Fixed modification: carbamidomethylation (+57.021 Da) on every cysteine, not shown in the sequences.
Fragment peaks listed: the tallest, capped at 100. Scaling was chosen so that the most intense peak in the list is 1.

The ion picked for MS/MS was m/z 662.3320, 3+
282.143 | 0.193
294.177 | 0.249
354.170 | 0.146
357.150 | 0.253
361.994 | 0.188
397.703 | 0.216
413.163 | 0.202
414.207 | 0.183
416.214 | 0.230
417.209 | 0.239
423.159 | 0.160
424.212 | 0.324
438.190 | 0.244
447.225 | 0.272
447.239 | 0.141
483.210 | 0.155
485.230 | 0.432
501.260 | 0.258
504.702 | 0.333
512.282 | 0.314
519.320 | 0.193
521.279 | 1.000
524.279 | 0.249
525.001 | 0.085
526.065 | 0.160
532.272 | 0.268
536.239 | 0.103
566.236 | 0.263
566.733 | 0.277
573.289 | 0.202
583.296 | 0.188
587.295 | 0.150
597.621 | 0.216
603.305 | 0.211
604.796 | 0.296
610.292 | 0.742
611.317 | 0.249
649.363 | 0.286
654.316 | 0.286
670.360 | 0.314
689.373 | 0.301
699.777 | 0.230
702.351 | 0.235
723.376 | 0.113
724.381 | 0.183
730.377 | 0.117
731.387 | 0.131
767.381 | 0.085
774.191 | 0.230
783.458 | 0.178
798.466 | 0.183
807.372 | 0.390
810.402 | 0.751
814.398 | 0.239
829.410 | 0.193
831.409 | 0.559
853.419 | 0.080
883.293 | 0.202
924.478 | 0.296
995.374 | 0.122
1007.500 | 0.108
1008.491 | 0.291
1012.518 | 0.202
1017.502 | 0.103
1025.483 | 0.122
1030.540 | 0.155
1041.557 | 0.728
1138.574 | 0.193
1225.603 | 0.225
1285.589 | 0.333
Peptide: AASQTSTLSLSQSLYTNGR
Estimated confidence: 90%
Other contenders: none close
Mods: none; Molecular formula: C82H137N25O32; Monoisotopic mass: 1983.9861 Da; Mass error: -6.0 ppm; Explained intensity: 18%; Cleavages seen: 8 of 18; Measured neutral mass: 1983.974 Da; Stretches of unproven order: A1-Q4, T5-L8, S11-Q12, T16-R19
Annotation:
810.40 y7
610.29 y5
604.80 y11-NH3 2+
447.23 y4
814.40 y15 2+
1225.60 y11
829.41 b9-H2O
1138.57 y10
1025.48 y9
723.38 y6

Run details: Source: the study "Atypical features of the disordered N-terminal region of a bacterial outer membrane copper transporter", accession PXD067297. Taxon: Caulobacter vibrioides NA1000. Sample conditions: strain: NA1000; medium: PYE. Proteins were digested with trypsin. MS used: timsTOF Pro.